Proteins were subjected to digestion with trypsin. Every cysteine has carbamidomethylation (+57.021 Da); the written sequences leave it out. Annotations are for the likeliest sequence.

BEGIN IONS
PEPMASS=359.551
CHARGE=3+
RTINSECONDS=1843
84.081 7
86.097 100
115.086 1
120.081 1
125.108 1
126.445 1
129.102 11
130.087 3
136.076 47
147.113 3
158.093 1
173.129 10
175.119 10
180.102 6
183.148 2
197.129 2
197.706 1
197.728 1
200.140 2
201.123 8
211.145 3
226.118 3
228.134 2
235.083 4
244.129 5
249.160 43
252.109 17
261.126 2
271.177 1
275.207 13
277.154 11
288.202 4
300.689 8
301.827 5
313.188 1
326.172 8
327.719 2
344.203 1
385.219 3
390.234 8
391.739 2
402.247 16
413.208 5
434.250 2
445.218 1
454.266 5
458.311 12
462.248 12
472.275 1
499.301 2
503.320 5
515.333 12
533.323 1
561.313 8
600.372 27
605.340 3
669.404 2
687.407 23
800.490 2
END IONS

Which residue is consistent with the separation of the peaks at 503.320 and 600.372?
The difference is 97.052, which corresponds to proline (P), residue mass 97.053.

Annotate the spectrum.
86.10 (imm L/I), 136.08 (imm Y), 249.16 (a2), 600.37 (y5), 687.41 (b6), 275.21 (y2), 277.15 (b2), 129.10 (y1-H2O), 173.13 (LS-CO internal), 326.17 (PLD internal), 300.69 (y5++), 390.23 (b3), 201.12 (LS internal), 84.08 (imm K-NH3), 454.27 (PLDK internal), 503.32 (y4), 244.13 (DK internal), 130.09 (y1-NH3), 211.15 (PL internal), 147.11 (y1), 183.15 (PL-CO internal), 669.40 (b6-H2O), 800.49 (y7), 391.74 (y7-H2O++), 344.20 (y6++)

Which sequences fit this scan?
LYLSPLDKK [high, 99%]